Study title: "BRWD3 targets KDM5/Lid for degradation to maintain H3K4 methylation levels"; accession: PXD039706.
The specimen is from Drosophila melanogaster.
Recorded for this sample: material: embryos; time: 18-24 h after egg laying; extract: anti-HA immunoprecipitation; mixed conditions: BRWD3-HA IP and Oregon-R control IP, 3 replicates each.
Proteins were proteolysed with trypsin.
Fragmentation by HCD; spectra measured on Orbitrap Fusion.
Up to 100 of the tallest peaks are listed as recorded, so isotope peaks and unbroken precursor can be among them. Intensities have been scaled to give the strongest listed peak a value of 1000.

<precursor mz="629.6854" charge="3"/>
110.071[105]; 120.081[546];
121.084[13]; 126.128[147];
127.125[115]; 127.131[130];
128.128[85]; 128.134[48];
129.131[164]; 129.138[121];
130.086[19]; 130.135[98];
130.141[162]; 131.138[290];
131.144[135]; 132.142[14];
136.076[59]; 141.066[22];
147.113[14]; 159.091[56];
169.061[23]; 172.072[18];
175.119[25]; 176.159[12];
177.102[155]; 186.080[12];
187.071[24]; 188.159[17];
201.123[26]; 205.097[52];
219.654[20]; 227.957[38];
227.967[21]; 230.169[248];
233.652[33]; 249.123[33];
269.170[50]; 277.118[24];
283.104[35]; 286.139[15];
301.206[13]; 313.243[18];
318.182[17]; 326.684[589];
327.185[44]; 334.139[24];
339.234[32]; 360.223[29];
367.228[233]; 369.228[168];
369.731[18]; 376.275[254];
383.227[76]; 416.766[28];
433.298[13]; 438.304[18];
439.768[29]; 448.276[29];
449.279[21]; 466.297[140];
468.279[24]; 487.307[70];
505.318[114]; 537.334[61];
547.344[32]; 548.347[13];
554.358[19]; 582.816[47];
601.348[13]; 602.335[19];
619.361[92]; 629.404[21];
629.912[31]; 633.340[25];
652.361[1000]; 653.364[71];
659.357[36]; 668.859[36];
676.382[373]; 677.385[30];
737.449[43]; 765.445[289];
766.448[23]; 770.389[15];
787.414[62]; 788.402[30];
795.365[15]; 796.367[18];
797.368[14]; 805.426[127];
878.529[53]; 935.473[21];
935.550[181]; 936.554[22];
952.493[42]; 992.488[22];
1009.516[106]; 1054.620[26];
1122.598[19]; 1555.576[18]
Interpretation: (+229.16)-HVADILGFEGNEK(+229.16)
Match probability: 99%
Modified residues: a TMT 6/10/11-plex tag on the N-terminus and a TMT 6/10/11-plex tag on K13
Molecular formula: C79[13C]8H137N19[15N]2O25
Theoretical neutral mass: 1886.0304 Da
Intensity explained: 87%
Cleavages seen: 12 of 12
From protein: Eukaryotic translation initiation factor 2 subunit 1 (eIF2alpha, P41374)
Location: 113-125
Protein's organism: Drosophila melanogaster
Stretches of unproven order: none
Annotation: 376.28 is y1 | 505.32 is y2 | 619.36 is y3 | 676.38 is y4 | 805.43 is y5 | 952.49 is y6 | 1009.52 is y7 | 1122.60 is y8 | 367.23 is b1 | 466.30 is b2 | 233.65 is b2^2 | 537.33 is b3 | 269.17 is b3^2 | 652.36 is b4 | 326.68 is b4^2 | 765.45 is b5 | 383.23 is b5^2 | 878.53 is b6 | 439.77 is b6^2 | 935.55 is b7 | 468.28 is b7^2 | 487.31 is y2-H2O | 601.35 is y3-H2O | 602.34 is y3-NH3 | 659.36 is y4-NH3 | 787.41 is y5-H2O | 788.40 is y5-NH3 | 935.47 is y6-NH3 | 992.49 is y7-NH3 | 339.23 is a1 | 438.30 is a2 | 737.45 is a5 | 172.07 is internal GN | 177.10 is internal GF-CO | 187.07 is internal AD | 205.10 is internal GF | 249.12 is internal FE-CO | 277.12 is internal FE | 286.14 is internal VAD | 318.18 is internal LGF | 334.14 is internal GFE | 110.07 is imm H | 120.08 is imm F | 230.17 is cleaved tag | 126.13 is tag reporter | 127.13 is tag reporter | 127.13 is tag reporter | 128.13 is tag reporter | 128.13 is tag reporter | 129.13 is tag reporter | 129.14 is tag reporter | 130.14 is tag reporter | 130.14 is tag reporter | 131.14 is tag reporter | 131.14 is tag reporter | 121.08 is imm F isotope | 132.14 is tag reporter isotope | 327.19 is b4^2 isotope | 653.36 is b4 isotope | 677.39 is y4 isotope | 766.45 is b5 isotope | 936.55 is b7 isotope